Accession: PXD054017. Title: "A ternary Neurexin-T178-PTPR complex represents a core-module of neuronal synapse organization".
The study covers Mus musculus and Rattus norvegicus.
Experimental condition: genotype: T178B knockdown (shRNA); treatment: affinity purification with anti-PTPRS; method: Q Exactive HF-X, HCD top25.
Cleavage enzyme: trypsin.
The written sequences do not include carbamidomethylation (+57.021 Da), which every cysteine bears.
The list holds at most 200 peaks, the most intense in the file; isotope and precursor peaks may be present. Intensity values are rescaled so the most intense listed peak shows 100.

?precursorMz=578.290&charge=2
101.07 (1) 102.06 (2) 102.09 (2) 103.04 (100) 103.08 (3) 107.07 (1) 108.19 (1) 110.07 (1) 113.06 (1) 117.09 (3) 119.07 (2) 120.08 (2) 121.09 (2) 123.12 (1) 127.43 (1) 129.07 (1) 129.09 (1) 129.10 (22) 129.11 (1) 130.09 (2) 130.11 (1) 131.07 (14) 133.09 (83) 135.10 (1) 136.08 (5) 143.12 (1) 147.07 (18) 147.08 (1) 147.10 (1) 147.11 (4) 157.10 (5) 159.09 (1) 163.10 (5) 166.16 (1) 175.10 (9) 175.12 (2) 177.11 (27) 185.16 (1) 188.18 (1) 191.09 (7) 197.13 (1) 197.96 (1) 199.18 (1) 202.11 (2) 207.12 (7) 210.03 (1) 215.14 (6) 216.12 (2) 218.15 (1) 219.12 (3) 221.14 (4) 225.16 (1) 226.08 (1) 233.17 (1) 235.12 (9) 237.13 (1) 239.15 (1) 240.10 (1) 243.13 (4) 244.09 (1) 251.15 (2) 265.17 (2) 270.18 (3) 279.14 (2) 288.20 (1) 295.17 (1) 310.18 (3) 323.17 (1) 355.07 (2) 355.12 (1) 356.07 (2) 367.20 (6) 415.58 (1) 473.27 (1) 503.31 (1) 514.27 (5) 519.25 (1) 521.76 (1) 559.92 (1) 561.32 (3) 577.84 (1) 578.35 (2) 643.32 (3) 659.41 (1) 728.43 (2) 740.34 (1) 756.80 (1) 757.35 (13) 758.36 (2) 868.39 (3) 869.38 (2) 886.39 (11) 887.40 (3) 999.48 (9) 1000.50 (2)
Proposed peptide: GVLENEFGYK, very high
PTMs: none
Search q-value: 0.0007
Residues the ladder does not order: G1-V2
Assignments: y1 147.11; y2 310.18; y3 367.20; y4 514.27; y5 643.32; y6 757.35; y7 886.39; y8 999.48; b2 157.10; b3 270.18; y1-NH3 130.09; y6-NH3 740.34; y7-H2O 868.39; y7-NH3 869.38; a2 129.10; imm(E) 102.06; imm(F) 120.08; imm(Y) 136.08; a2 isotope 130.11; y7 isotope 887.40